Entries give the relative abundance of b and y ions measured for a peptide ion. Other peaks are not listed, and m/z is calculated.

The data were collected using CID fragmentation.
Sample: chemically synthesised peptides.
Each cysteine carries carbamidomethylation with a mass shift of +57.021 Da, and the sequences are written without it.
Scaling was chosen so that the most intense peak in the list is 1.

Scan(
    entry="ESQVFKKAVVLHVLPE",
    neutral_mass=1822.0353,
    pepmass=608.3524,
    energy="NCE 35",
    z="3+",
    ms2=[(245.113, 0.32, "y(2)+"), (358.197, 0.02, "y(3)+"), (683.896, 0.03, "b(12)++"), (733.430, 0.09, "b(13)++"), (789.972, 1.00, "b(14)++")]
)

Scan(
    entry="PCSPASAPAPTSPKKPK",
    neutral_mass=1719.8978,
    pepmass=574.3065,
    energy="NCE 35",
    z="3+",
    ms2=[(244.166, 0.03, "y(2)+"), (258.091, 0.17, "b(2)+"), (299.208, 0.02, "y(5)++"), (342.724, 0.01, "y(6)++"), (345.123, 0.17, "b(3)+"), (372.261, 0.02, "y(3)+"), (442.175, 0.19, "b(4)+"), (477.293, 0.20, "y(9)++"), (500.355, 0.04, "y(4)+"), (513.213, 0.03, "b(5)+"), (525.819, 0.27, "y(10)++"), (561.338, 0.19, "y(11)++"), (597.408, 0.06, "y(5)+"), (600.245, 0.03, "b(6)+"), (604.854, 0.12, "y(12)++"), (640.372, 0.06, "y(13)++"), (671.282, 0.15, "b(7)+"), (675.330, 0.01, "b(14)++"), (684.440, 0.04, "y(6)+"), (688.898, 0.66, "y(14)++"), (732.414, 1.00, "y(15)++"), (739.377, 0.05, "b(15)++"), (768.334, 0.05, "b(8)+"), (785.488, 0.02, "y(7)+"), (787.903, 0.05, "b(16)++"), (812.430, 0.17, "y(16)++"), (839.372, 0.08, "b(9)+"), (882.541, 0.16, "y(8)+"), (953.578, 0.03, "y(9)+"), (1050.631, 0.06, "y(10)+")]
)

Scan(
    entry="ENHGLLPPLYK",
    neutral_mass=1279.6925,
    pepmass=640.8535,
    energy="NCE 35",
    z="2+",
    ms2=[(310.176, 0.08, "y(2)+"), (381.152, 0.16, "b(3)+"), (519.311, 1.00, "y(9)++"), (551.257, 0.16, "b(5)+"), (576.332, 0.08, "y(10)++"), (617.366, 1.00, "y(5)+"), (664.341, 0.36, "b(6)+"), (730.450, 0.36, "y(6)+"), (843.534, 0.12, "y(7)+"), (900.555, 0.44, "y(8)+"), (971.531, 0.04, "b(9)+"), (1134.594, 0.04, "b(10)+")]
)

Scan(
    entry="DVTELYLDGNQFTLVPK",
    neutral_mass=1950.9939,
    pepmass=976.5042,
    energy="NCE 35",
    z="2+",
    ms2=[(343.234, 0.35, "y(3)+"), (445.193, 0.02, "b(4)+"), (456.318, 0.06, "y(4)+"), (557.366, 0.13, "y(5)+"), (558.277, 0.09, "b(5)+"), (559.796, 0.02, "y(10)++"), (704.434, 0.15, "y(6)+"), (721.340, 0.16, "b(6)+"), (818.933, 0.01, "y(14)++"), (832.493, 0.06, "y(7)+"), (834.424, 0.21, "b(7)+"), (869.457, 0.02, "y(15)++"), (946.536, 0.09, "y(8)+"), (949.451, 0.14, "b(8)+"), (1003.557, 0.28, "y(9)+"), (1006.473, 0.03, "b(9)+"), (1118.584, 0.36, "y(10)+"), (1120.516, 0.07, "b(10)+"), (1231.668, 0.27, "y(11)+"), (1248.574, 0.10, "b(11)+"), (1394.731, 0.15, "y(12)+"), (1395.643, 0.22, "b(12)+"), (1496.690, 0.06, "b(13)+"), (1507.816, 0.02, "y(13)+"), (1609.774, 0.44, "b(14)+"), (1708.843, 1.00, "b(15)+")]
)

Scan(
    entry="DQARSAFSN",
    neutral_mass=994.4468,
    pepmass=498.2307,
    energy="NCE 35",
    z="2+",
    ms2=[(220.093, 0.40, "y(2)+"), (244.093, 0.18, "b(2)+"), (315.130, 0.07, "b(3)+"), (367.161, 0.38, "y(3)+"), (376.688, 0.03, "y(7)++"), (388.688, 0.08, "b(7)++"), (432.204, 0.14, "b(8)++"), (438.198, 0.04, "y(4)+"), (440.717, 0.12, "y(8)++"), (471.231, 0.21, "b(4)+"), (525.230, 0.12, "y(5)+"), (558.263, 0.05, "b(5)+"), (629.300, 0.51, "b(6)+"), (681.331, 0.16, "y(6)+"), (752.369, 0.42, "y(7)+"), (776.369, 1.00, "b(7)+"), (863.401, 0.64, "b(8)+"), (880.427, 0.03, "y(8)+")]
)

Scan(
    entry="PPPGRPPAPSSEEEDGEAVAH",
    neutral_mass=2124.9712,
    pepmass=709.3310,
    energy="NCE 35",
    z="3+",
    ms2=[(227.114, 0.07, "y(2)+"), (397.219, 0.07, "y(4)+"), (505.288, 0.07, "b(5)+"), (583.283, 0.24, "y(6)+"), (585.799, 0.07, "b(12)++"), (650.320, 0.10, "b(13)++"), (678.781, 0.14, "y(13)++"), (698.310, 0.07, "y(7)+"), (714.841, 0.03, "b(14)++"), (770.431, 0.07, "b(8)+"), (772.355, 0.34, "b(15)++"), (800.866, 0.07, "b(16)++"), (811.352, 0.07, "y(16)++"), (827.353, 0.07, "y(8)+"), (865.387, 0.21, "b(17)++"), (889.403, 0.10, "y(17)++"), (900.905, 0.31, "b(18)++"), (917.914, 0.10, "y(18)++"), (950.440, 0.38, "b(19)++"), (954.516, 0.07, "b(10)+"), (956.396, 0.03, "y(9)+"), (966.440, 1.00, "y(19)++"), (985.958, 0.31, "b(20)++"), (1014.966, 0.21, "y(20)++")]
)

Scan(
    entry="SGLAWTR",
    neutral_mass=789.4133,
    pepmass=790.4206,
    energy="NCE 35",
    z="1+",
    ms2=[(258.145, 0.71, "b(3)+"), (276.167, 0.22, "y(2)+"), (329.182, 0.78, "b(4)+"), (462.246, 0.32, "y(3)+"), (515.261, 1.00, "b(5)+"), (533.283, 0.35, "y(4)+"), (616.309, 0.55, "b(6)+"), (646.367, 0.22, "y(5)+"), (703.389, 0.15, "y(6)+")]
)

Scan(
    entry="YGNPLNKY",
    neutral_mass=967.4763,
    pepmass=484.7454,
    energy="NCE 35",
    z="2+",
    ms2=[(182.081, 0.21, "y(1)+"), (221.092, 0.18, "b(2)+"), (310.176, 0.13, "y(2)+"), (317.682, 0.06, "y(5)++"), (335.135, 0.36, "b(3)+"), (374.703, 0.17, "y(6)++"), (394.208, 0.05, "b(7)++"), (403.214, 0.06, "y(7)++"), (424.219, 0.20, "y(3)+"), (432.188, 0.03, "b(4)+"), (537.303, 0.06, "y(4)+"), (545.272, 0.12, "b(5)+"), (634.356, 1.00, "y(5)+"), (659.315, 0.12, "b(6)+"), (748.399, 0.20, "y(6)+"), (787.410, 0.26, "b(7)+"), (805.420, 0.15, "y(7)+")]
)

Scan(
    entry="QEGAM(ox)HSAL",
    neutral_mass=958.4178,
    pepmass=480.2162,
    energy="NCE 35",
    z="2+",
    ms2=[(203.139, 0.15, "y(2)+"), (258.108, 0.15, "b(2)+"), (351.666, 0.38, "y(7)++"), (379.150, 0.15, "b(7)++"), (414.669, 1.00, "b(8)++"), (416.187, 0.23, "y(8)++"), (427.230, 0.23, "y(4)+"), (574.265, 0.31, "y(5)+"), (702.324, 0.54, "y(7)+"), (757.293, 0.23, "b(7)+"), (828.331, 0.15, "b(8)+")]
)

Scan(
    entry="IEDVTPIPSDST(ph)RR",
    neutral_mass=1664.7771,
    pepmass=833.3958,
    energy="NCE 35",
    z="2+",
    ms2=[(243.134, 0.01, "b(2)+"), (331.220, 0.14, "y(2)+"), (358.161, 0.10, "b(3)+"), (449.693, 0.12, "y(7)++"), (457.229, 0.03, "b(4)+"), (506.235, 0.12, "y(8)++"), (512.234, 0.04, "y(3)+"), (554.761, 0.31, "y(9)++"), (558.277, 0.18, "b(5)+"), (599.266, 0.34, "y(4)+"), (605.285, 0.73, "y(10)++"), (655.330, 0.60, "b(6)+"), (712.332, 0.46, "y(12)++"), (714.293, 0.05, "y(5)+"), (746.340, 0.02, "b(13)++"), (768.414, 0.38, "b(7)+"), (776.854, 0.07, "y(13)++"), (801.325, 0.28, "y(6)+"), (865.467, 0.01, "b(8)+"), (898.378, 1.00, "y(7)+"), (952.499, 0.02, "b(9)+"), (1011.462, 0.10, "y(8)+"), (1067.526, 0.22, "b(10)+"), (1108.515, 0.63, "y(9)+"), (1154.558, 0.02, "b(11)+"), (1209.562, 0.07, "y(10)+"), (1335.572, 0.02, "b(12)+"), (1491.673, 0.07, "b(13)+")]
)

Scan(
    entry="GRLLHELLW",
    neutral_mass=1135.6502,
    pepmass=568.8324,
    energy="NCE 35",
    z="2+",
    ms2=[(205.097, 0.11, "y(1)+"), (318.181, 0.10, "y(2)+"), (353.703, 0.11, "b(6)++"), (410.245, 0.66, "b(7)++"), (431.265, 0.02, "y(3)+"), (440.298, 0.05, "b(4)+"), (466.787, 1.00, "b(8)++"), (540.322, 0.18, "y(8)++"), (560.308, 0.14, "y(4)+"), (577.357, 0.06, "b(5)+"), (697.367, 0.03, "y(5)+"), (706.399, 0.07, "b(6)+"), (819.484, 0.18, "b(7)+"), (932.568, 0.17, "b(8)+")]
)

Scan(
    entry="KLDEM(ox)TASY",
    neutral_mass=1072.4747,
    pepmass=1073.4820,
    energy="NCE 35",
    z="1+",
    ms2=[(340.150, 0.02, "y(3)+"), (357.213, 0.10, "b(3)+"), (441.198, 0.03, "y(4)+"), (486.256, 0.16, "b(4)+"), (588.233, 0.06, "y(5)+"), (633.291, 0.21, "b(5)+"), (717.276, 0.09, "y(6)+"), (734.339, 0.14, "b(6)+"), (805.376, 0.92, "b(7)+"), (832.303, 0.02, "y(7)+"), (892.408, 1.00, "b(8)+"), (945.387, 0.06, "y(8)+")]
)

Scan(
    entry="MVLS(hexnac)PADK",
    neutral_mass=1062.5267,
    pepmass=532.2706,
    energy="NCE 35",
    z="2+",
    ms2=[(231.116, 0.71, "b(2)+"), (262.140, 0.01, "y(2)+"), (344.200, 0.19, "b(3)+"), (417.216, 0.36, "y(6)++"), (634.312, 0.03, "b(4)+"), (720.341, 0.34, "y(5)+"), (833.425, 1.00, "y(6)+"), (917.428, 0.02, "b(7)+"), (932.494, 0.05, "y(7)+")]
)